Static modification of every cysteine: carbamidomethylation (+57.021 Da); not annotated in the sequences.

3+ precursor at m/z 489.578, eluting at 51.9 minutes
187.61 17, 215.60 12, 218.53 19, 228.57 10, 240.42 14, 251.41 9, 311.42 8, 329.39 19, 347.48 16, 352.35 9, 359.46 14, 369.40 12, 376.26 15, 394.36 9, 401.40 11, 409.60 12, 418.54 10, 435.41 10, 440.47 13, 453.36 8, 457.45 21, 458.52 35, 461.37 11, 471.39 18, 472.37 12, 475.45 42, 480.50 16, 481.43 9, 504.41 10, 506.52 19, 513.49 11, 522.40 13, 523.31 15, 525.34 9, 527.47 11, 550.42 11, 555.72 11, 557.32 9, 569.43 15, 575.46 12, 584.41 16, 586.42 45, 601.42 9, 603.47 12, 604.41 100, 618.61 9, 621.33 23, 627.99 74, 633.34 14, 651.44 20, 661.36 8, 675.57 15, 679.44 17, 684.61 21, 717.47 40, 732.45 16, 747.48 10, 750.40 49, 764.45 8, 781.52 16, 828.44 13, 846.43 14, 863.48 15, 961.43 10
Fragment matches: 347.48 y3+ +EAK; 475.45 y4+ +Q; 604.41 y5+ +E; 717.47 y6+ +L; 846.43 y7+ +E; 684.61 y11++; 506.52 b4+; 621.33 b5+ +D; 311.42 b5++; 750.40 b6+ +E; 863.48 b7+ +L; 586.42 y5-H2O+; 603.47 b5-H2O+; 359.46 y6++ or b3+
Ranking:
#1 VKMFDELEQEAK (prob. 0.99)
Elemental formula: C64H103N15O22S
Calculated monoisotopic mass: 1465.7123 Da
Bonds covered: 7 of 11
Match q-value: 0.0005
From protein: Ankyrin-2 isoform X1 (ANK2, A0ABM5GJJ7)
Residues: 2557-2568
Precursor neutral mass: 1465.712 Da

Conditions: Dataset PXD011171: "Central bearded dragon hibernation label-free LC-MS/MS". The sample analysed here came from Pogona vitticeps. The digesting enzyme was trypsin. The experiment used Orbitrap Fusion Lumos as its mass spectrometer. Fragment masses are of low resolution, good to about 0.5 m/z.